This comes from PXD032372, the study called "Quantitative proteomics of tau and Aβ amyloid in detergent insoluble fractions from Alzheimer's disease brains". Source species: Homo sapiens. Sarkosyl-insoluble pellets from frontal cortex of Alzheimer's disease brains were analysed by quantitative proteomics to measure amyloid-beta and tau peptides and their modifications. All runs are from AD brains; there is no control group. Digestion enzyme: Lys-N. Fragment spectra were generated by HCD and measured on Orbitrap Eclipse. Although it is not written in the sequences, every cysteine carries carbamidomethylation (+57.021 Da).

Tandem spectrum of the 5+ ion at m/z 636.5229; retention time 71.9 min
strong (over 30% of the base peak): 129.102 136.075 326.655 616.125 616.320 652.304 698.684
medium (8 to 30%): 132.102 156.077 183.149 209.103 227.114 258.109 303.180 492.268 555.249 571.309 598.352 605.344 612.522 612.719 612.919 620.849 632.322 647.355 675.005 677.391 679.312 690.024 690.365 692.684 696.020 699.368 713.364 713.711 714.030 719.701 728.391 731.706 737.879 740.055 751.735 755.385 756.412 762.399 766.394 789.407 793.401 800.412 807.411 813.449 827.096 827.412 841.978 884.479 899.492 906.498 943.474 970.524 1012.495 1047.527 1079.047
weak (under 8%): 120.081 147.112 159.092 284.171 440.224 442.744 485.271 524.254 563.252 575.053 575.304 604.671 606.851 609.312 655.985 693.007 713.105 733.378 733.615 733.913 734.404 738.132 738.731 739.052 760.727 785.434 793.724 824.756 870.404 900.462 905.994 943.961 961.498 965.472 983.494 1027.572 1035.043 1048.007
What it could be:
* KLGVTAN[Deamidated]DVKNVIIWGNHSSTQYPDVNHA	80%
* anything else	20%
Peak labels: 136.075 -> Imm-Y; 652.304 -> y6; 326.655 -> y6++; 620.849 -> b12++; 677.391 -> b13++; 227.114 -> y2; 555.249 -> y5; 209.103 -> y2-H2O; 899.492 -> b9; 800.412 -> b8; 571.309 -> b11++; 793.724 -> y21+++; 563.252 -> int. PDVNH; 1027.572 -> b10; 440.224 -> y4; 159.092 -> Imm-W; 870.404 -> y23+++